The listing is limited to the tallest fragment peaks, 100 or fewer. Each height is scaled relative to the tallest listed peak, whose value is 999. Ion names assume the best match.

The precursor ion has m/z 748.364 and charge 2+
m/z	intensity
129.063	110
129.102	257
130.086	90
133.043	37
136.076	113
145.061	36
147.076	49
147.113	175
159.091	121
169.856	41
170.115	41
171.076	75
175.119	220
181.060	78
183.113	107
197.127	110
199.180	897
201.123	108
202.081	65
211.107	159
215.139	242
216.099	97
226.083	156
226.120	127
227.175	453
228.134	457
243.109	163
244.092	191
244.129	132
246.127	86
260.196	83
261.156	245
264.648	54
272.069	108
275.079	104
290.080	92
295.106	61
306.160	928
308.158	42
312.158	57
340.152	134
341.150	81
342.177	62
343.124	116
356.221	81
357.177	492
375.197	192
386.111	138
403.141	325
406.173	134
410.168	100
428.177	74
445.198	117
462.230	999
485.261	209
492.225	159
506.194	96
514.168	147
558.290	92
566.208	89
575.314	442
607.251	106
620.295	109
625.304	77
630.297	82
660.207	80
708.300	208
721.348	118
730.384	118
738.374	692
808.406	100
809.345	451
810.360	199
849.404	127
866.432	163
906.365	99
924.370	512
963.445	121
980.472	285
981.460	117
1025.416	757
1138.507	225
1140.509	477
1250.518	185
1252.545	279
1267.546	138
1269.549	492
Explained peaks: 147.113 is y1 +K; 261.156 is y2 +N; 375.197 is y3 +N; 462.230 is y4 +S; 575.314 is y5 +L; 738.374 is y6 +Y; 866.432 is y7 +Q; 980.472 is y8 +N; 1140.509 is y9 +C(+57.02); 1269.549 is y10 +E; 227.175 is b2 +LL; 356.221 is b3 +E; 630.297 is b5 +C(+57.02)N; 129.102 is y1-H2O; 130.086 is y1-NH3; 244.129 is y2-NH3; 445.198 is y4-NH3; 558.290 is y5-NH3; 721.348 is y6-NH3; 849.404 is y7-NH3; 963.445 is y8-NH3; 199.180 is a2; 403.141 is internal C(+57.02)NQ; 406.173 is internal NQY; 133.043 is immonium C(cam); 136.076 is immonium Y
Putative peptide: LLEC(+57.02)NQYLSNNK [99%]
PTMs: carbamidomethylation on C4 | Matched intensity: 42% | Measured neutral mass: 1494.713 Da | Order taken from the database: none

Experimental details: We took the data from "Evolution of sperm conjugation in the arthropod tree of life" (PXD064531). Spermatostyles microdissected from seminal vesicles, sperm removed, solubilised in Laemmli buffer, separated by SDS-PAGE into 4 slices, in-gel trypsin digestion; nanoLC C18 90 min gradient on Orbitrap Fusion Lumos, data-dependent top-20 CID MS/MS. Experimental condition: organism: Cuerna striata; material: spermatostyles (pooled from several males); extract: SDS-PAGE gel slice, in-gel tryptic digest; fraction: gel slice 2. For digestion, trypsin was used. Source instrument: Orbitrap Fusion Lumos.